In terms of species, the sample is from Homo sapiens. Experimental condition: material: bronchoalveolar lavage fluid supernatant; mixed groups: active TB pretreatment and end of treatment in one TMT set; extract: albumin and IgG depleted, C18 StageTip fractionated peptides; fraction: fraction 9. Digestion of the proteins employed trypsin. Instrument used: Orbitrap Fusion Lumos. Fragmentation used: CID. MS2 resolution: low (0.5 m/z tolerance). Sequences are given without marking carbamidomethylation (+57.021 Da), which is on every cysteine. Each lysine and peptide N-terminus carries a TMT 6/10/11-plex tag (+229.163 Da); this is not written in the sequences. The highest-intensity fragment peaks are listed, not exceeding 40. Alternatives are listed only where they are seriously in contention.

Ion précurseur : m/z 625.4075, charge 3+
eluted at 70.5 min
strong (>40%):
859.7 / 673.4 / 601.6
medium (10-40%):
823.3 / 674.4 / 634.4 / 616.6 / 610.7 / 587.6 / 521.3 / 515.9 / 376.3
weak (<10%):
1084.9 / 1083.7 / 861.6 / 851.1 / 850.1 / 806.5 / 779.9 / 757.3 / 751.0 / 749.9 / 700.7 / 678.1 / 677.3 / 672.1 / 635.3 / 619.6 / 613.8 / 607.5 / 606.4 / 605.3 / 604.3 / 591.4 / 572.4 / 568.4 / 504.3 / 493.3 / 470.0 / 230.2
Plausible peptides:
1) SGFIPLKPTVK	0.99
PTMs: only the fixed ones
Monoisotopic mass: 1873.2009 Da
Error: -0.1 ppm
Cleavages seen: 7 of 10
Explained peaks:
- b7++, 601.6
- y4, 673.4
- y5++, 515.9
- b3, 521.3
- y4 M+1, 674.4
- b4, 634.4
- y1, 376.3
- parent-H2O+++, 619.6
- b10++, 749.9
- a4, 606.4
- y6++, 572.4
- b4 M+1, 635.3
- b9++, 700.7
- y8++, 677.3
- a3, 493.3